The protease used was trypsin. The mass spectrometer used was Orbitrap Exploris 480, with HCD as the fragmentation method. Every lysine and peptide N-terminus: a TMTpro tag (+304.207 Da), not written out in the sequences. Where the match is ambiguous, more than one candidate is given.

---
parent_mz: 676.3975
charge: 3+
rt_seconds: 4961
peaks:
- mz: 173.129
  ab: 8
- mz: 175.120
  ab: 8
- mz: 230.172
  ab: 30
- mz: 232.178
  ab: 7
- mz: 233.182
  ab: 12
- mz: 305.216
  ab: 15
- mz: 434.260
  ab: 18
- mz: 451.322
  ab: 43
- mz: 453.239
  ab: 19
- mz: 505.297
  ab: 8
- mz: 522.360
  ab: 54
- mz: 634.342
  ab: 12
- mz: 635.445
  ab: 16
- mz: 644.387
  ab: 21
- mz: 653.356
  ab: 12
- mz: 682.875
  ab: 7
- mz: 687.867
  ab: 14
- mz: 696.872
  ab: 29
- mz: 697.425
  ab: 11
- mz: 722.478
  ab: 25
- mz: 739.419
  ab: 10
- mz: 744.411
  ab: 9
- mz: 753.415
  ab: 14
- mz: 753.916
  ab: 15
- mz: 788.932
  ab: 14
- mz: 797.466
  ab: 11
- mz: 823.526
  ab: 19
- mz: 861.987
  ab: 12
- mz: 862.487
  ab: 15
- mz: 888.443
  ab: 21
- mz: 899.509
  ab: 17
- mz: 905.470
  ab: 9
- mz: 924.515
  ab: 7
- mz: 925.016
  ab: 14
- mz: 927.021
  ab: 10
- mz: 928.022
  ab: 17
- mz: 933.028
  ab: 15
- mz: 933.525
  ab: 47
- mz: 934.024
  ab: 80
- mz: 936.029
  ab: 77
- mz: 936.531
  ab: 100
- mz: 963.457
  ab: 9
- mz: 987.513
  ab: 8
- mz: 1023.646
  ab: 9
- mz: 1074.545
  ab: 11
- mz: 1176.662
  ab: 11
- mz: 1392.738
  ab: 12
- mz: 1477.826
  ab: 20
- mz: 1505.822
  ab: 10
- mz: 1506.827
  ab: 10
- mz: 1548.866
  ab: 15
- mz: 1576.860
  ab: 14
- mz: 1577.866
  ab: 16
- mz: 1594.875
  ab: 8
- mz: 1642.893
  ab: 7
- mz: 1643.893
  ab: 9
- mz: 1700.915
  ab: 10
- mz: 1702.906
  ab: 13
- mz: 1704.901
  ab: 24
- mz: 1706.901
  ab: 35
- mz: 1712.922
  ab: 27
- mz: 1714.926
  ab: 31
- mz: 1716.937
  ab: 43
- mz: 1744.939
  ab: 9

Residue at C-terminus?
K = lysine.

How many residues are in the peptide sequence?
The peptide is 13 residues long.

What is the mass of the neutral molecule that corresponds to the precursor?
It comes to 2026.171 Da, via (m/z − 1.00728) × 3.

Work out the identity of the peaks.
tag ion at 305.22, b1 at 434.26, y1 at 451.32, b5²⁺ at 453.24, b2 at 505.30, y2 at 522.36, b3 at 634.34, y3 at 635.45, b9²⁺ at 653.36, b10-H2O²⁺ at 687.87, b10²⁺ at 696.87, y10²⁺ at 697.43, y4 at 722.48, b11-H2O²⁺ at 744.41, b11²⁺ at 753.42, b11²⁺ isotope at 753.92, b12²⁺ at 788.93, y12²⁺ at 797.47, y5 at 823.53, b5-NH3 at 888.44, b5 at 905.47, b6-NH3 at 987.51, y7 at 1023.65, b7-NH3 at 1074.55, b10 at 1392.74, a11 at 1477.83, b11 at 1505.82, b11 isotope at 1506.83, a12 at 1548.87, b12 at 1576.86, b12 isotope at 1577.87

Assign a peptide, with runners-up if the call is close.
- EAERDVSLTSLAK, probability 0.99